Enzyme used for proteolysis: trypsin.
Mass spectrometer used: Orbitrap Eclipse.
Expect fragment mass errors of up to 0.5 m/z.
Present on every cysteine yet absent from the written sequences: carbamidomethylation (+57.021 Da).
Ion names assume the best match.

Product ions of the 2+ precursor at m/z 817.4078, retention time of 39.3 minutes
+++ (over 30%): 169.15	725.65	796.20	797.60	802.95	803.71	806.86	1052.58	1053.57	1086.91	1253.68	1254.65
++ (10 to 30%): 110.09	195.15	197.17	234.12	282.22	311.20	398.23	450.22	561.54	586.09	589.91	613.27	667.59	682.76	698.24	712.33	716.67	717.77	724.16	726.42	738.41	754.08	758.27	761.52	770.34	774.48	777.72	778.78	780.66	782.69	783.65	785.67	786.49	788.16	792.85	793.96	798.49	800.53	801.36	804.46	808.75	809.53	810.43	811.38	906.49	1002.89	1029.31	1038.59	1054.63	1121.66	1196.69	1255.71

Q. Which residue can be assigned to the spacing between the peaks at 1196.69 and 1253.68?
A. Gap of 56.99 observed, consistent with residue mass 57.02 for glycine (G).

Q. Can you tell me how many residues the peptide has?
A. A total of 17 residues.

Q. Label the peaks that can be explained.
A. 234.12 [y2 +SK]; 450.22 [y4 +TD]; 613.27 [y5 +Y]; 712.33 [y6 +V]; 1052.58 [y10]; 1196.69 [y12 +GS]; 1253.68 [y13 +G]; 725.65 [y15++ +PV]; 282.22 [b3 +LAP]; 808.75 [p-H2O++]; 1053.57 [y10 M+1]; 1254.65 [y13 M+1]

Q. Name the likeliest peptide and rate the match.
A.
1) LAPVGGSPGGEVYTDSK - 0.99